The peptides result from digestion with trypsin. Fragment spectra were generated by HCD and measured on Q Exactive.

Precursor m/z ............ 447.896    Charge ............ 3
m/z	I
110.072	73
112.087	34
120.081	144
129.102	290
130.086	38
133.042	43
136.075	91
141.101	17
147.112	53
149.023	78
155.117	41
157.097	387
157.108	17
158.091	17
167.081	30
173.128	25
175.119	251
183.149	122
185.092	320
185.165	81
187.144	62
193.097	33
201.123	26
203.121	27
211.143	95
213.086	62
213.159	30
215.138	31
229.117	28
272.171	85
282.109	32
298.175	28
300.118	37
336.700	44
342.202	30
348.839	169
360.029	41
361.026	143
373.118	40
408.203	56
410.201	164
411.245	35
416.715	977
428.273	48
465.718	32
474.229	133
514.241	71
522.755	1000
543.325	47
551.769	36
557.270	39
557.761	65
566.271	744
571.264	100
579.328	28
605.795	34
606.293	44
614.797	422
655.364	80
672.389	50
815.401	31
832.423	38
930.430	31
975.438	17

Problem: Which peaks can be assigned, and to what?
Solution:
y8++: 522.755
y6++: 416.715
y9++: 566.271
y10++: 614.797
internal PS-CO: 157.097
internal PS: 185.092
y1: 175.119
y8+++: 348.839
y10+++: 410.201
imm F: 120.081
y7++: 474.229
a2: 183.149
b2: 211.143
y5-NH3: 655.364
y8-NH3++: 514.241
y9-NH3++: 557.761
internal PD: 213.086
y6-NH3++: 408.203
y5: 672.389
y3: 428.273
y5++: 336.700
y10-H2O++ M+1: 606.293
imm C(cam): 133.042
internal PDC(cam): 373.118
y9-H2O++: 557.270
y6: 832.423
internal SPD: 300.118
y3-NH3: 411.245
y10-H2O++: 605.795
imm R-NH3: 112.087
y7-NH3++: 465.718
internal SPD-H2O: 282.109
y6-NH3: 815.401
y7-NH3: 930.430
internal PS-H2O: 167.081
b3: 298.175
y1-H2O: 157.108
y1-NH3: 158.091

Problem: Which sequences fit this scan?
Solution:
1. LPSPDC(cam)PFPRR [firm]